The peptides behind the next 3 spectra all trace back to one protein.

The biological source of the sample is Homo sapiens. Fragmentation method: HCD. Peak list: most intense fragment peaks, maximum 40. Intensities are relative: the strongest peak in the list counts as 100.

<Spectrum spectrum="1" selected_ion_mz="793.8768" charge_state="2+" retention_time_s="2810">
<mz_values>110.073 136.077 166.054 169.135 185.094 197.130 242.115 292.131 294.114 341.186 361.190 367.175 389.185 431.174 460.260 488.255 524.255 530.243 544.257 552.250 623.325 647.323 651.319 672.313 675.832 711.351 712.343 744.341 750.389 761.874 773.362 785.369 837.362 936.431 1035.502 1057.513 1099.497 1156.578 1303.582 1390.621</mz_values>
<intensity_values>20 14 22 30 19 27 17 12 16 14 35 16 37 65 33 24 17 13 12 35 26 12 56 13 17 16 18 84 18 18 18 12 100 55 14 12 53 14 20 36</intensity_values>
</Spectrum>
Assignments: 166.054: y1 +M[+15.9949] | 294.114: y3 +GA | 431.174: y4 +H | 530.243: y5 +V | 837.362: y8 +GSY | 936.431: y9 +V | 1099.497: y10 +Y | 1303.582: y12 +GF | 1390.621: y13 +S | 744.341: y14 2+ +P | 197.130: b2 +VP | 341.186: b4 +SG | 488.255: b5 +F | 651.319: b6 +Y | 750.389: b7 +V | 1057.513: b10 +GSY | 1156.578: b11 +V | 647.323: b12 2+ +H | 675.832: b13 2+ +G | 711.351: b14 2+ +A | 367.175: y4-CH4SO | 773.362: y8-CH4SO | 1035.502: y10-CH4SO | 712.343: y14-CH4SO 2+ | 169.135: a2 | 460.260: a5 | 623.325: a6 | 761.874: precursor-CH4SO 2+ | 785.369: precursor-NH3 2+ | 185.094: int. PS | 242.115: int. PSG | 292.131: int. SGF | 389.185: int. PSGF | 552.250: int. PSGFY | 110.073: imm(H) | 136.077: imm(Y)
Possible peptides:
  VPSGFYVGSYVHGAM[+15.9949] 99%

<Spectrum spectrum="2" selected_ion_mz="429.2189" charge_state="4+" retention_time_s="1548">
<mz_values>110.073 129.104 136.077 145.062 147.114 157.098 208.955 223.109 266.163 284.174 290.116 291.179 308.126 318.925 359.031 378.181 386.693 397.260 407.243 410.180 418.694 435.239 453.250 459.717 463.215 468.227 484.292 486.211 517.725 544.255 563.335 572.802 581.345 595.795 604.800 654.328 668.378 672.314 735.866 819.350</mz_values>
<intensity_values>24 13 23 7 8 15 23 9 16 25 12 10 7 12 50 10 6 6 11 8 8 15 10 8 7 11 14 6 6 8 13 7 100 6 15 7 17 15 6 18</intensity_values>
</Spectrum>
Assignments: 147.114: y1 +K | 284.174: y2 +H | 397.260: y3 +L | 484.292: y4 +S | 581.345: y5 +P | 291.179: y5 2+ | 668.378: y6 +S | 604.800: y11 2+ | 735.866: y13 2+ +YV | 157.098: b2 +VG | 459.717: b9 2+ | 266.163: y2-H2O | 563.335: y5-H2O | 572.802: y11-CH4SO 2+ | 595.795: y11-H2O 2+ | 129.104: a2 | 145.062: int. GS | 290.116: int. GSY-H2O | 308.126: int. GSY | 435.239: int. PSLH | 110.073: imm(H) | 136.077: imm(Y)
Possible peptides:
  VGSYVHGAM[+15.9949]QSPSLHK 99%

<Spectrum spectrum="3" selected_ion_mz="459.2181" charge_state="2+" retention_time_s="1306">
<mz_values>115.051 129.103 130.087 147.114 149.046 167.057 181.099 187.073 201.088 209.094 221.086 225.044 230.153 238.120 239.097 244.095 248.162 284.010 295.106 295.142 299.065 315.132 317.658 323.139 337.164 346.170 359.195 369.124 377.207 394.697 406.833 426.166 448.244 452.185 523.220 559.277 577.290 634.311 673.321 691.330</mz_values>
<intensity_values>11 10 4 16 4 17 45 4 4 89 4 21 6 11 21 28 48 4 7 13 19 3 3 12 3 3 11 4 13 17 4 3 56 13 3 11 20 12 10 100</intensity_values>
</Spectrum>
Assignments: 147.114: y1 +K | 248.162: y2 +T | 377.207: y3 +E | 448.244: y4 +A | 577.290: y5 +E | 634.311: y6 +G | 317.658: y6 2+ | 691.330: y7 +G | 346.170: y7 2+ | 394.697: y8 2+ +P | 129.103: y1-H2O | 130.087: y1-NH3 | 230.153: y2-H2O | 359.195: y3-H2O | 559.277: y5-H2O | 673.321: y7-H2O | 337.164: y7-H2O 2+ | 209.094: b2-H2O | 323.139: b4-H2O | 452.185: b5-H2O | 523.220: b6-H2O | 115.051: int. GG | 187.073: int. GE | 201.088: int. EA | 244.095: int. GGE | 315.132: int. GGEA
Possible peptides:
  EPGGEAETK 99%

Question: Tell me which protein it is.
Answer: Elongation factor Ts, mitochondrial (TSFM, P43897).

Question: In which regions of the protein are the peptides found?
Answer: VPSGFYVGSYVHGAM (207-221), VGSYVHGAMQSPSLHK (213-228), EPGGEAETK (274-282).

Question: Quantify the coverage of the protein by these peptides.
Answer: Residue count: 31 covered of 325 total (10%).